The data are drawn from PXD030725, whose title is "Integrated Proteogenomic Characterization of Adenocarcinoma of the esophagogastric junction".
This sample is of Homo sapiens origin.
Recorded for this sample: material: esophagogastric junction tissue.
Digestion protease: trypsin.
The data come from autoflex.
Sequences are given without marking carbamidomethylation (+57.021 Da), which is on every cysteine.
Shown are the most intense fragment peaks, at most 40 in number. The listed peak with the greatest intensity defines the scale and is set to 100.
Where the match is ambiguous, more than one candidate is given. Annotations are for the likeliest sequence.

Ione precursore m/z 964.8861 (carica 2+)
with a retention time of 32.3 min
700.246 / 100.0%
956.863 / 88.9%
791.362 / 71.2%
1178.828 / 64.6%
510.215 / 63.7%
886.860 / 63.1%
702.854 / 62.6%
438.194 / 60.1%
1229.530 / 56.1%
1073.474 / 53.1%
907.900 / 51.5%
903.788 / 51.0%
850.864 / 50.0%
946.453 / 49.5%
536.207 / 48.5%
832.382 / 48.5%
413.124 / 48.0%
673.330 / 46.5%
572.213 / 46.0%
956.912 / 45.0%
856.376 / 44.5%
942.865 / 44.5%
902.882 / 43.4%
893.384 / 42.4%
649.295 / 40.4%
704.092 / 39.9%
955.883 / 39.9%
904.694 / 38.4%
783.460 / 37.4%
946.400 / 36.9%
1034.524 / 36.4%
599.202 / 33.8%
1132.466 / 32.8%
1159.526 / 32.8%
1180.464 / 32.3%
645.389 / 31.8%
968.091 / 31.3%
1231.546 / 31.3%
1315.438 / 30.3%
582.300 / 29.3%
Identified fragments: 673.330 y5, 438.194 y7^2+, 1132.466 y9, 1229.530 y10, 413.124 b3, 599.202 b4, 700.246 b5, 955.883 precursor-18^2+
Possible sequences:
* CDHWTPCPSDTYAYR (90%)
Formula: C83H113N23O27S2 | Cleavages seen: 6 of 14 | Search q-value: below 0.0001 | Source protein: Protein FAM3B (FAM3B, P58499) | Species: Homo sapiens | Neutral mass: 1927.758 Da